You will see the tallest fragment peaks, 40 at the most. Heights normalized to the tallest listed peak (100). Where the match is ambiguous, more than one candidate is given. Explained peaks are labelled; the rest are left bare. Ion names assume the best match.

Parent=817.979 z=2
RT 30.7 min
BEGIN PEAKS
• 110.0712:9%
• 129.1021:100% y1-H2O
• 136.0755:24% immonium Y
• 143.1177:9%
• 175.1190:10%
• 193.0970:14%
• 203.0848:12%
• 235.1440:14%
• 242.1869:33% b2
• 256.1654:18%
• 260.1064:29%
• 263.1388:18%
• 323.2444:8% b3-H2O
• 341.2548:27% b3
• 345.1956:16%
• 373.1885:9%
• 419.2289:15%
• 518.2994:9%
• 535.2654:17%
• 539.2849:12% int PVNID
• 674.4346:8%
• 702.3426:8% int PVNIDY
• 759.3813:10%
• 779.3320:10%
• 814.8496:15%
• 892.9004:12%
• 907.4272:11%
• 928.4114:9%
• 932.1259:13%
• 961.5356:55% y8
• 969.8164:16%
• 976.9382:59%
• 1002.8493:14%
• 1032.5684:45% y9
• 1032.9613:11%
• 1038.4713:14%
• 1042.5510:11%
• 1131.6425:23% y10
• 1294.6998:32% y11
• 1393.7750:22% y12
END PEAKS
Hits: {"LKVYVAPVNIDYIK": "90%"}
Molecular formula: C79H127N17O20
Backbone bonds with an ion: 5 of 13
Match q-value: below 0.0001
Stretches of unproven order: L1-K2, P7-K14

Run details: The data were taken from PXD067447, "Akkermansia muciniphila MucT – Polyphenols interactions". Origin (species): Akkermansia muciniphila ATCC BAA-835. Sample conditions: strain: MucT (ATCC BAA-835); material: cells; medium: basal medium; treatment: vehicle control; time: 21 h. Digested with trypsin. Instrument and fragmentation method: Orbitrap Exploris 480, HCD.